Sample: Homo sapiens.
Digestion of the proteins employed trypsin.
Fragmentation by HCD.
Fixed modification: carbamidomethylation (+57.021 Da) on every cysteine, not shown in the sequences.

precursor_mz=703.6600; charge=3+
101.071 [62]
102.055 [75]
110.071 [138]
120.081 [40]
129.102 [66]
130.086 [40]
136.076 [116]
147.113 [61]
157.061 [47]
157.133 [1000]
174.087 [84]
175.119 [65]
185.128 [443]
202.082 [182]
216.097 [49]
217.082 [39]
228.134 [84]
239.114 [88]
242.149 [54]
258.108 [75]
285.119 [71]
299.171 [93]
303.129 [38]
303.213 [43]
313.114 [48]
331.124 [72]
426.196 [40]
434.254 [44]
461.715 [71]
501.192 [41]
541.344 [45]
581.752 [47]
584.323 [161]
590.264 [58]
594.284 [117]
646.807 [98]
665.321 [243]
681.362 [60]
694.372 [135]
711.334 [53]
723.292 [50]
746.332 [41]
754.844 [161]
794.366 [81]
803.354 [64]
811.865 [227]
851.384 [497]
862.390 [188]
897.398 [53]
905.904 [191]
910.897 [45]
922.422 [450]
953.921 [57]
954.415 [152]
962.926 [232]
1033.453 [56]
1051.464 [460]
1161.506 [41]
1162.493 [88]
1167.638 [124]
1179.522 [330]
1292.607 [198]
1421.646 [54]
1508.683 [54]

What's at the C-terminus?
Lysine (K).

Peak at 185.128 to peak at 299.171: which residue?
The gap is 114.043, which matches asparagine (N), residue mass 114.043.

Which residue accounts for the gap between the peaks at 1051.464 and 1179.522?
Between the peaks lies a gap of 128.058, matching glutamine (Q), for which the residue mass is 128.059.

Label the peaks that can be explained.
147.113: y1 +K, 303.213: y2 +R, 434.254: y3 +M, 594.284: y4 +C, 665.321: y5 +A, 794.366: y6 +E, 851.384: y7 +G, 426.196: y7(2+), 922.422: y8 +A, 461.715: y8(2+), 1051.464: y9 +E, 1179.522: y10 +Q, 590.264: y10(2+), 1292.607: y11 +L, 646.807: y11(2+), 1421.646: y12 +E, 711.334: y12(2+), 1508.683: y13 +S, 754.844: y13(2+), 811.865: y14(2+) +N, 862.390: y15(2+) +T, 905.904: y16(2+) +S, 962.926: y17(2+) +N, 185.128: b2 +AL, 299.171: b3 +N, 129.102: y1-18, 130.086: y1-17, 1033.453: y9-18, 1161.506: y10-18, 1162.493: y10-17, 581.752: y10-17(2+), 746.332: y13-17(2+), 803.354: y14-17(2+), 897.398: y16-17(2+), 953.921: y17-18(2+), 954.415: y17-17(2+), 157.133: a2, 174.087: internal NS-28, 202.082: internal NS, 216.097: internal TN, 217.082: internal SE, 228.134: internal LN, 242.149: internal LQ, 258.108: internal QE, 285.119: internal NST-18, 303.129: internal NST, 313.114: internal NSE-18, 331.124: internal NSE, 101.071: imm. Q, 102.055: imm. E

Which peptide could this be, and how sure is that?
- ALNSTNSELQEAGEACMRK: near certain

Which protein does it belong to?
Transformation/transcription domain-associated protein (TRRAP, Q9Y4A5), residues 1393 to 1411.